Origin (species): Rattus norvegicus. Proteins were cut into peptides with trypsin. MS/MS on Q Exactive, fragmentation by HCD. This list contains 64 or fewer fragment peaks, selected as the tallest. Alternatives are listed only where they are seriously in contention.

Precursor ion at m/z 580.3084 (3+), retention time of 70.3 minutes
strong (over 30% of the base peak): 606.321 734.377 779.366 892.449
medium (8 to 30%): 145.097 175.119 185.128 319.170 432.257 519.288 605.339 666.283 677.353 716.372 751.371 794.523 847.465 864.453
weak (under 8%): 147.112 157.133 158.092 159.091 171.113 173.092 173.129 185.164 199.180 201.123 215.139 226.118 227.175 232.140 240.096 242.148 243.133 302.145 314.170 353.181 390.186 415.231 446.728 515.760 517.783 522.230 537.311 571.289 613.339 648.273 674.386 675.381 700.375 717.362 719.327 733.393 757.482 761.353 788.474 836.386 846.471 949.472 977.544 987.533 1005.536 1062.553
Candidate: YRSDGSLLLGASSLSGR, 0.99
Mods: none | Molecular formula: C73H123N23O26 | Calculated monoisotopic mass: 1737.9010 Da | Explained intensity: 78% | Bond coverage: 12 of 16 | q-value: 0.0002 | Protein: Methylosome protein WDR77 (Wdr77, Q4QR85) | Protein positions: 36-52
Interpreted peaks:
ion	m/z
y1-NH3	158.092
int. LG	171.113
int. SL-CO	173.129
y1	175.119
int. LL-CO	199.180
int. SL	201.123
int. LL	227.175
y2	232.140
int. LGA	242.148
y3-NH3	302.145
y3	319.170
b7++	390.186
y4-NH3	415.231
y4	432.257
b8++	446.728
y5	519.288
b4	522.230
y11++	537.311
y6	606.321
b6-H2O	648.273
b6	666.283
y7	677.353
y8-H2O	716.372
y8	734.377
a7	751.371
b7-H2O	761.353
b7	779.366
y9	847.465
a8	864.453
b8	892.449
a9	977.544
b9-H2O	987.533
b9	1005.536
b10	1062.553